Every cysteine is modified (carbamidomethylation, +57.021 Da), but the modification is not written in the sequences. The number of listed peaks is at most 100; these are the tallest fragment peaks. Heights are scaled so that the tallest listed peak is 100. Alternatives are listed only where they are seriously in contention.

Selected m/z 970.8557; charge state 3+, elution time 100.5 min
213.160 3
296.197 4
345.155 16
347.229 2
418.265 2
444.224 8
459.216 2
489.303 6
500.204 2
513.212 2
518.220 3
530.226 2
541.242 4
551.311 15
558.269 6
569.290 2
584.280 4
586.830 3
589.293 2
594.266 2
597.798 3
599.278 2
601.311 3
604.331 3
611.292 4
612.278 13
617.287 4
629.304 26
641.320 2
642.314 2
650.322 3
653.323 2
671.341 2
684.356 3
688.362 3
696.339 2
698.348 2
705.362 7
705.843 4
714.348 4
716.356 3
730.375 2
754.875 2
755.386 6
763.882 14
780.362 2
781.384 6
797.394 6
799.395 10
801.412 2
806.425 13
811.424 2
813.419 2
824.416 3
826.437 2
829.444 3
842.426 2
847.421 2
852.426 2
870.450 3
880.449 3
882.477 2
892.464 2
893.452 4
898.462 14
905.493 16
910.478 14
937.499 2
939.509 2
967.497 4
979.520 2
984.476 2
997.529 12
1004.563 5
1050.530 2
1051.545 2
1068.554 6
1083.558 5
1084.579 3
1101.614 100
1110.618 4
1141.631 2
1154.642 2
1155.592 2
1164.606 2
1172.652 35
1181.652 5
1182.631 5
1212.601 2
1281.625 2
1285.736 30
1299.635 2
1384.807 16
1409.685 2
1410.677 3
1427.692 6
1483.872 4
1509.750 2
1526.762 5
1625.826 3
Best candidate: TGWVNAPALGTSGSQVIVAPVVTTDAASLK - 0.75 or TGWVNAPALGTSGSQVVIAPVVTTDAASLK - 0.25
Assignments, taking the likeliest candidate: y3 (347.23), y4 (418.27), y5 (489.30), y6 (604.33), y8 (806.43), y9 (905.49), y10 (1004.56), y11 (1101.61), y11++ (551.31), y12 (1172.65), y12++ (586.83), y14 (1384.81), y15 (1483.87), y24++ (1141.63), b3 (345.16), b4 (444.22), b5 (558.27), b6 (629.30), b8 (797.39), b9 (910.48), b10 (967.50), b11 (1068.55), b13 (1212.60), b14 (1299.64), b15 (1427.69), b16 (1526.76), y11-NH3 (1084.58), y12-H2O (1154.64), b5-NH3 (541.24), b6-H2O (611.29), b6-NH3 (612.28), b8-NH3 (780.36), b9-H2O (892.46), b9-NH3 (893.45), b11-H2O (1050.53), b14-H2O (1281.63), b15-H2O (1409.69), b15-NH3 (1410.68), a6 (601.31), a9 (882.48), a10 (939.51), internal VI (213.16), internal PVV (296.20)

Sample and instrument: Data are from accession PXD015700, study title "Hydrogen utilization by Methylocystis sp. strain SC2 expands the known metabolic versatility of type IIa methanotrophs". Organism of origin: Methylocystis hydrogenophila. Conditions of this sample: strain: SC2; material: cells. The enzyme used for digestion was trypsin. Recorded on Q Exactive.